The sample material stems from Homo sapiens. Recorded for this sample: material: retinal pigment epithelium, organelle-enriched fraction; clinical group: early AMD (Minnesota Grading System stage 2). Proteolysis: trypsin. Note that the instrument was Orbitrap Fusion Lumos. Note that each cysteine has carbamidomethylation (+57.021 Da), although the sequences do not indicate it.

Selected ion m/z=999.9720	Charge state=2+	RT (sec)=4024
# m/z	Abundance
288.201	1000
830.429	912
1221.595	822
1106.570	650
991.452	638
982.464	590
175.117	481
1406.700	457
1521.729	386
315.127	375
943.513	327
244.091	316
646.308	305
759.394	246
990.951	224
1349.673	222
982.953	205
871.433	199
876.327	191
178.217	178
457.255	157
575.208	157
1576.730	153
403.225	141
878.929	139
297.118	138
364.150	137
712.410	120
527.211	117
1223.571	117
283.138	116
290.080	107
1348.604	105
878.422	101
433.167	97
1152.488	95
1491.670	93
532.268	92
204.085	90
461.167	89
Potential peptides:
* QDAYDGKDYIALNEDLR: very strong
PTMs: none; Molecular formula: C86H131N23O32; Mass error: -1.8 ppm; Intensity explained: 75%; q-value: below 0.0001; Neutral mass: 1997.929 Da; Order taken from the database: Q1-D2, G6-K7
Assignments:
* 175.117 = y1
* 244.091 = b2
* 288.201 = y2
* 297.118 = b3-H2O
* 315.127 = b3
* 403.225 = y3
* 461.167 = b4-NH3
* 532.268 = y4
* 575.208 = b5-H2O
* 646.308 = y5
* 759.394 = y6
* 830.429 = y7
* 876.327 = b8-NH3
* 878.422 = y15++
* 878.929 = y15++ M+1
* 943.513 = y8
* 990.951 = precursor-H2O++
* 991.452 = precursor-NH3++
* 1106.570 = y9
* 1152.488 = b10-NH3
* 1221.595 = y10
* 1406.700 = y12
* 1521.729 = y13